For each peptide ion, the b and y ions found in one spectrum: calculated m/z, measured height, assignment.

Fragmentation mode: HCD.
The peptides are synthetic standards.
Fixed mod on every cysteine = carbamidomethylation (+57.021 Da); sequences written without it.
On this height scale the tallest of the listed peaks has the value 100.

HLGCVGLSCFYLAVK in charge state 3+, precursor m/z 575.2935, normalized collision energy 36
147.113 : 25 (y(1))
234.605 : 3 (b(4)^2+)
246.181 : 16 (y(2))
251.150 : 29 (b(2))
284.139 : 7 (b(5)^2+)
308.172 : 8 (b(3))
312.650 : 8 (b(6)^2+)
317.218 : 25 (y(3))
369.192 : 3 (b(7)^2+)
412.708 : 4 (b(8)^2+)
430.302 : 22 (y(4))
450.736 : 4 (y(7)^2+)
468.202 : 62 (b(4))
567.271 : 11 (b(5))
593.366 : 28 (y(5))
624.292 : 100 (b(6))
737.376 : 19 (b(7))
740.434 : 35 (y(6))
824.408 : 5 (b(8))
900.465 : 16 (y(7))
984.439 : 4 (b(9))
987.497 : 24 (y(8))
1100.581 : 2 (y(9))
1131.507 : 4 (b(10))
1157.602 : 2 (y(10))

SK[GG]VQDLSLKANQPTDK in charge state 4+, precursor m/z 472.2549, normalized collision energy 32
147.113 : 23 (y(1))
230.624 : 10 (y(4)^2+)
262.140 : 29 (y(2))
279.156 : 4 (b(4)^2+)
330.177 : 47 (b(2))
336.669 : 8 (b(5)^2+)
363.187 : 20 (y(3))
393.211 : 2 (b(6)^2+)
429.246 : 46 (b(3))
436.727 : 2 (b(7)^2+)
451.241 : 52 (y(8)^2+)
460.240 : 96 (y(4))
507.783 : 22 (y(9)^2+)
542.293 : 7 (b(14)^3+)
551.299 : 100 (y(10)^2+)
557.304 : 10 (b(4))
588.299 : 5 (y(5))
592.835 : 3 (b(10)^2+)
600.327 : 2 (y(15)^3+)
607.841 : 22 (y(11)^2+)
649.857 : 5 (b(11)^2+)
665.354 : 31 (y(12)^2+)
672.331 : 60 (b(5))
702.342 : 20 (y(6))
729.383 : 7 (y(13)^2+)
773.379 : 69 (y(7))
778.918 : 4 (y(14)^2+)
785.415 : 4 (b(6))
872.447 : 2 (b(7))
901.474 : 35 (y(8))
1014.558 : 5 (y(9))
1101.590 : 5 (y(10))

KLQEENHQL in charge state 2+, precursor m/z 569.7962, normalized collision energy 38
132.102 : 14 (y(1))
242.186 : 33 (b(2))
260.160 : 25 (y(2))
370.245 : 17 (b(3))
397.219 : 50 (y(3))
440.220 : 56 (b(7)^2+)
499.287 : 8 (b(4))
504.249 : 22 (b(8)^2+)
511.262 : 17 (y(4))
628.330 : 17 (b(5))
640.305 : 17 (y(5))
742.373 : 69 (b(6))
769.348 : 28 (y(6))
879.432 : 100 (b(7))
897.406 : 31 (y(7))
1010.490 : 31 (y(8))

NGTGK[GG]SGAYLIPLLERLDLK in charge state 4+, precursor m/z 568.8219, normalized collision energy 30
147.113 : 5 (y(1))
172.072 : 4 (b(2))
260.197 : 21 (y(2))
273.119 : 2 (b(3))
366.229 : 5 (y(9)^3+)
475.720 : 1 (b(9)^2+)
495.973 : 1 (y(12)^3+)
500.314 : 2 (y(8)^2+)
548.840 : 100 (y(9)^2+)
572.279 : 1 (b(5))
605.382 : 27 (y(10)^2+)
644.409 : 1 (y(5))
648.382 : 1 (y(16)^3+)
661.924 : 17 (y(11)^2+)
667.389 : 2 (y(17)^3+)
701.072 : 2 (y(18)^3+)
716.332 : 1 (b(7))
720.079 : 2 (y(19)^3+)
743.456 : 12 (y(12)^2+)
773.452 : 2 (y(6))
778.974 : 3 (y(13)^2+)
787.369 : 5 (b(8))
807.485 : 3 (y(14)^2+)
851.001 : 7 (y(15)^2+)
886.536 : 5 (y(7))
950.433 : 3 (b(9))
999.620 : 3 (y(8))
1096.672 : 17 (y(9))
1209.757 : 1 (y(10))

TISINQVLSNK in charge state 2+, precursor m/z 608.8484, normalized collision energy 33
147.113 : 6 (y(1))
215.139 : 44 (b(2))
261.156 : 7 (y(2))
302.171 : 15 (b(3))
348.188 : 26 (y(3))
401.725 : 1 (y(7)^2+)
458.267 : 1 (y(8)^2+)
461.272 : 25 (y(4))
560.340 : 12 (y(5))
688.399 : 8 (y(6))
802.442 : 37 (y(7))
915.526 : 12 (y(8))
1002.558 : 100 (y(9))

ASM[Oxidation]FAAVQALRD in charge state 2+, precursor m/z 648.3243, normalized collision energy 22
159.076 : 2 (b(2))
290.146 : 50 (y(2))
306.112 : 29 (b(3))
403.230 : 23 (y(3))
453.180 : 26 (b(4))
474.267 : 42 (y(4))
524.217 : 46 (b(5))
569.290 : 52 (y(10)^2+)
581.805 : 63 (b(11)^2+)
595.254 : 35 (b(6))
602.326 : 72 (y(5))
612.806 : 17 (y(11)^2+)
694.323 : 34 (b(7))
701.394 : 69 (y(6))
772.431 : 100 (y(7))
822.381 : 14 (b(8))
843.468 : 63 (y(8))
893.419 : 11 (b(9))
990.537 : 56 (y(9))
1006.503 : 17 (b(10))
1137.572 : 3 (y(10))

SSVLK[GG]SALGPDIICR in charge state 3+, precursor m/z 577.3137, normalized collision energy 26
175.071 : 24 (b(2))
175.119 : 6 (y(1))
274.140 : 23 (b(3))
335.150 : 13 (y(2))
387.202 : 98 (y(6)^2+)
394.219 : 2 (b(7)^2+)
415.713 : 56 (y(7)^2+)
448.234 : 39 (y(3))
472.255 : 17 (y(8)^2+)
507.774 : 4 (y(9)^2+)
551.290 : 7 (y(10)^2+)
561.318 : 22 (y(4))
629.362 : 14 (b(5))
672.359 : 84 (y(11)^2+)
676.345 : 25 (y(5))
698.396 : 3 (b(13)^2+)
716.394 : 3 (b(6))
728.901 : 100 (y(12)^2+)
773.397 : 65 (y(6))
778.435 : 40 (y(13)^2+)
787.431 : 17 (b(7))
830.419 : 93 (y(7))
900.515 : 21 (b(8))
943.503 : 21 (y(8))
957.536 : 17 (b(9))
1014.540 : 13 (y(9))
1101.572 : 23 (y(10))
1169.616 : 4 (b(11))

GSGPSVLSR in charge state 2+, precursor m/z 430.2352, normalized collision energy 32
145.061 : 12 (b(2))
175.119 : 14 (y(1))
262.151 : 29 (y(2))
299.135 : 2 (b(4))
329.698 : 94 (y(6)^2+)
358.208 : 12 (y(7)^2+)
375.235 : 100 (y(3))
474.303 : 52 (y(4))
561.336 : 99 (y(5))
658.388 : 32 (y(6))
715.410 : 28 (y(7))

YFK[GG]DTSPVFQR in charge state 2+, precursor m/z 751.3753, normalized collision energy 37
175.119 : 22 (y(1))
303.178 : 11 (y(2))
311.139 : 4 (b(2))
450.246 : 19 (y(3))
549.314 : 4 (y(4))
553.277 : 24 (b(3))
596.309 : 2 (y(9)^2+)
646.367 : 59 (y(5))
733.399 : 39 (y(6))
834.447 : 75 (y(7))
949.474 : 100 (y(8))
1191.612 : 33 (y(9))
1338.680 : 3 (y(10))

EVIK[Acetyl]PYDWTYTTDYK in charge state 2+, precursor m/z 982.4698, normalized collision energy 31
147.113 : 2 (y(1))
229.118 : 36 (b(2))
310.176 : 14 (y(2))
342.202 : 9 (b(3))
425.203 : 5 (y(3))
512.308 : 8 (b(4))
526.251 : 7 (y(4))
627.298 : 15 (y(5))
726.820 : 7 (y(11)^2+)
790.362 : 16 (y(6))
811.872 : 13 (y(12)^2+)
891.409 : 16 (y(7))
1077.489 : 16 (y(8))
1192.516 : 13 (y(9))
1355.579 : 11 (y(10))
1452.632 : 100 (y(11))
1622.737 : 6 (y(12))
1735.821 : 1 (y(13))

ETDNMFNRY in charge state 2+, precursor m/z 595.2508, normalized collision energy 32
182.081 : 9 (y(1))
231.098 : 6 (b(2))
338.182 : 15 (y(2))
346.124 : 1 (b(3))
452.225 : 52 (y(3))
460.167 : 2 (b(4))
591.208 : 3 (b(5))
599.294 : 100 (y(4))
730.334 : 39 (y(5))
844.377 : 30 (y(6))
959.404 : 41 (y(7))
1060.452 : 4 (y(8))

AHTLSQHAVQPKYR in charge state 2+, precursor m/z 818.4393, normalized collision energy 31
175.119 : 25 (y(1))
209.103 : 100 (b(2))
310.151 : 75 (b(3))
563.330 : 100 (y(4))
638.326 : 25 (b(6))
663.867 : 38 (y(11)^2+)
691.389 : 62 (y(5))
714.391 : 100 (y(12)^2+)
775.385 : 25 (b(7))
782.921 : 50 (y(13)^2+)
790.457 : 62 (y(6))
846.422 : 25 (b(8))
861.494 : 75 (y(7))
945.490 : 38 (b(9))
998.553 : 88 (y(8))
1073.549 : 50 (b(10))
1126.612 : 50 (y(9))
1213.644 : 100 (y(10))
1326.728 : 38 (y(11))
1427.775 : 50 (y(12))

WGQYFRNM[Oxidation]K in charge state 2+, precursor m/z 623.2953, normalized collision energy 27
244.108 : 33 (b(2))
372.167 : 67 (b(3))
501.745 : 67 (y(7)^2+)
530.256 : 100 (y(8)^2+)
564.292 : 33 (y(4))
711.361 : 67 (y(5))
874.424 : 100 (y(6))
1002.483 : 33 (y(7))
1059.504 : 67 (y(8))

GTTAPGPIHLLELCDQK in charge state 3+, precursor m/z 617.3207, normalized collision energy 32
147.113 : 7 (y(1))
159.076 : 8 (b(2))
260.124 : 5 (b(3))
275.171 : 20 (y(2))
331.161 : 6 (b(4))
332.160 : 1 (y(5)^2+)
390.198 : 6 (y(3))
550.229 : 9 (y(4))
578.295 : 9 (y(9)^2+)
663.313 : 10 (y(5))
683.363 : 11 (y(11)^2+)
711.874 : 17 (y(12)^2+)
760.401 : 100 (y(13)^2+)
792.356 : 12 (y(6))
795.919 : 8 (y(14)^2+)
846.443 : 3 (y(15)^2+)
905.440 : 17 (y(7))
1018.524 : 12 (y(8))
1155.583 : 13 (y(9))
1268.667 : 1 (y(10))